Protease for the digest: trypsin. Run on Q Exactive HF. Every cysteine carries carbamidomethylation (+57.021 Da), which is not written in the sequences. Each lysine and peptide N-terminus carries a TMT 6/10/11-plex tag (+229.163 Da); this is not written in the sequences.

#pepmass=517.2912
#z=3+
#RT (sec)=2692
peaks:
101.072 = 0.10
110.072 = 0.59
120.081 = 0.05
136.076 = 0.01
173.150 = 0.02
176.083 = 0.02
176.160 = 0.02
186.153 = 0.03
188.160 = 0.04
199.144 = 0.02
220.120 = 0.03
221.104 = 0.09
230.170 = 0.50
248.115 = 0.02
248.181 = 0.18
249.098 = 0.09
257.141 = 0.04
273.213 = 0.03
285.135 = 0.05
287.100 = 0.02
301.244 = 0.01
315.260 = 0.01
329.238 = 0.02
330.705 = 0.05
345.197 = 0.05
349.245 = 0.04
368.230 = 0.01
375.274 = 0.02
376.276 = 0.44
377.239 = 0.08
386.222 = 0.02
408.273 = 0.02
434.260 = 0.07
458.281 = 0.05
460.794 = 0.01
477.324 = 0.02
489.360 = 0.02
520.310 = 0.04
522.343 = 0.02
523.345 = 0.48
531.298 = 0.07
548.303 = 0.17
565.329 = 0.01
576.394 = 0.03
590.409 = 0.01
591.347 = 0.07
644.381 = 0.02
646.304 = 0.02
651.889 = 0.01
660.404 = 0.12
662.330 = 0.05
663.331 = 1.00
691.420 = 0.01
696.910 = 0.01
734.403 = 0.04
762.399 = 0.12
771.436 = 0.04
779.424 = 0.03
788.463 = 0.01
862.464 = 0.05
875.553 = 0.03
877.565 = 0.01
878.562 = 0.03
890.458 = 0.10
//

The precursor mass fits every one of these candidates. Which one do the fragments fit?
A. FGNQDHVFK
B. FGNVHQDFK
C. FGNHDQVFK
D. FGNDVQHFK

FGNDVQHFK, labeled D.

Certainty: almost certain, 99%
Fragment matches: imm Q (101.072), imm H (110.072), imm F (120.081), intact tag (230.170), int(HF-28) (257.141), int(HF) (285.135), int(GND) (287.100), y3^2 (330.705), a1 (349.245), y1 (376.276), b1 (377.239), y4-17^2 (386.222), b2 (434.260), a3 (520.310), y2 (523.345), b3 (548.303), b4-17 (646.304), y3 (660.404), b4 (663.331), a5 (734.403), b5 (762.399), y4-17 (771.436), y4 (788.463), a6 (862.464), b6 (890.458)